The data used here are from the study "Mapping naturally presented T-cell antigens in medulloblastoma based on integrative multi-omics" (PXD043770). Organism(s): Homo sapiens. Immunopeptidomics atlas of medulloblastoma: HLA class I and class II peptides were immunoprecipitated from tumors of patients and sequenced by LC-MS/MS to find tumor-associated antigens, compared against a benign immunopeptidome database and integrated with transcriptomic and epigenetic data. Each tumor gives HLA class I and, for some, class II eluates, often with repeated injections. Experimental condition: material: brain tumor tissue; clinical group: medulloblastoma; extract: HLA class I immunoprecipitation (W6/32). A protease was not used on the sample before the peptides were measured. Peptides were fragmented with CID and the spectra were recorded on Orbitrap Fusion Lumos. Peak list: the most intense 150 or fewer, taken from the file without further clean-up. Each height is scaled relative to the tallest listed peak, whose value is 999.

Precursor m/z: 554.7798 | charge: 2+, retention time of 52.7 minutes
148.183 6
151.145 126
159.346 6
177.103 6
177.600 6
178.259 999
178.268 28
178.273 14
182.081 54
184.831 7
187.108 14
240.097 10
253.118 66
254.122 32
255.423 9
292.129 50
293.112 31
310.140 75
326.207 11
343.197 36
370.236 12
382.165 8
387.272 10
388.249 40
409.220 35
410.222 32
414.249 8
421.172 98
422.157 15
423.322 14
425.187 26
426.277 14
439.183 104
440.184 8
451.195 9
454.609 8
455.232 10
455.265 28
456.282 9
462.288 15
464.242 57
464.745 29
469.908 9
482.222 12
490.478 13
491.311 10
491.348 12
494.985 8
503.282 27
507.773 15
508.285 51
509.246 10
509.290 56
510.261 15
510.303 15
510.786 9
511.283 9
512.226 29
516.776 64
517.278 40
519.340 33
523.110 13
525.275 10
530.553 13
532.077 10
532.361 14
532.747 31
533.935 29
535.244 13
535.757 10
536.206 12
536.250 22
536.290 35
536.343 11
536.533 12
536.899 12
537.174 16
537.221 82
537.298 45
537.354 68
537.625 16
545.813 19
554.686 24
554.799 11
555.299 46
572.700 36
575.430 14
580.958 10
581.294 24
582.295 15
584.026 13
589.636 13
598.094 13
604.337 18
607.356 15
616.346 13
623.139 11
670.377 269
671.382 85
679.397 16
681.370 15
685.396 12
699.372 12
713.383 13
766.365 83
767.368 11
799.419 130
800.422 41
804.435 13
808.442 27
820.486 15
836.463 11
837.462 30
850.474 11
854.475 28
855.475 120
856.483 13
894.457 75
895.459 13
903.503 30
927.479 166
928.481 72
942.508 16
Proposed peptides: {"DVKDVIEQY": "almost certain"}
Mods: none | Formula: C49H77N11O18 | Calculated mass: 1107.5448 Da | Precursor mass error: +0.2 ppm | Explained intensity: 33% | Neutral mass: 1107.545 Da
Matched peaks: y(1) (182.081); y(2) (310.140); y(3) (439.183); y(6) (766.365); y(7) (894.457); b(3) (343.197); b(6) (670.377); b(7) (799.419); b(8) (927.479); b(8)(2+) (464.242); y(2)-18 (292.129); y(2)-17 (293.112); y(3)-18 (421.172); y(3)-17 (422.157); y(4)-17 (535.244); a(2) (187.108); KDVI internal (456.282); y(3) M+1 (440.184); b(8)(2+) M+1 (464.745); b(6) M+1 (671.382); y(6) M+1 (767.368); b(7) M+1 (800.422); y(7) M+1 (895.459); b(8) M+1 (928.481)